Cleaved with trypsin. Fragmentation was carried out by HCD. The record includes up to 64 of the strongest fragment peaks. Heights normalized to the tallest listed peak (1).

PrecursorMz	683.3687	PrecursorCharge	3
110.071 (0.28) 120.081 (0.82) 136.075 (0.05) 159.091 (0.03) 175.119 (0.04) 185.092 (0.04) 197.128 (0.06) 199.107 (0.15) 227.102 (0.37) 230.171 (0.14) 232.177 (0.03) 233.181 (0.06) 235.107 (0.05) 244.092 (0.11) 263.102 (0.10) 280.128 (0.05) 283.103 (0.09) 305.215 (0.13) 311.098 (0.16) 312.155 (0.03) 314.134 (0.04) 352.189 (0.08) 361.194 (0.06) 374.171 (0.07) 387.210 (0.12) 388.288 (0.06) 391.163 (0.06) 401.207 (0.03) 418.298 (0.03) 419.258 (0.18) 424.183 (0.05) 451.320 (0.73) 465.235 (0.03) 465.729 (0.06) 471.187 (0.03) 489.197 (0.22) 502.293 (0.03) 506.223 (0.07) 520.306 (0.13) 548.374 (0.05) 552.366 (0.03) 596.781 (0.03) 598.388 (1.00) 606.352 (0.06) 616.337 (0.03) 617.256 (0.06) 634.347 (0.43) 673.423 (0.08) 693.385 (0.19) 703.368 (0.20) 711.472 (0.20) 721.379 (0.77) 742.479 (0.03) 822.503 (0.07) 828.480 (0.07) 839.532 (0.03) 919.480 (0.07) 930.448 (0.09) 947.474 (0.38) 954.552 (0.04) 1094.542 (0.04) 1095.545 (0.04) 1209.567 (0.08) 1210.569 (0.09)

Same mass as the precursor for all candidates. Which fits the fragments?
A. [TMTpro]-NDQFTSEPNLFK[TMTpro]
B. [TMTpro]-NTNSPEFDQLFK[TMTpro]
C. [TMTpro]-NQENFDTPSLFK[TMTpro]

Answer: B

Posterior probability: 99%
Annotation: 451.320 [y1] | 598.388 [y2] | 711.472 [y3] | 839.532 [y4] | 954.552 [y5] | 419.258 [b1] | 520.306 [b2] | 634.347 [b3] | 721.379 [b4] | 947.474 [b6] | 1094.542 [b7] | 1209.567 [b8] | 822.503 [y4-NH3] | 502.293 [b2-H2O] | 616.337 [b3-H2O] | 703.368 [b4-H2O] | 930.448 [b6-NH3] | 606.352 [a3] | 693.385 [a4] | 919.480 [a6] | 185.092 [internal SP] | 199.107 [internal PE-CO] | 227.102 [internal PE] | 235.107 [internal FD-CO] | 244.092 [internal DQ] | 263.102 [internal FD] | 314.134 [internal SPE] | 374.171 [internal PEF] | 391.163 [internal FDQ] | 489.197 [internal PEFD] | 617.256 [internal PEFDQ] | 120.081 [imm F] | 305.215 [cleaved tag] | 1095.545 [b7 M+1] | 1210.569 [b8 M+1]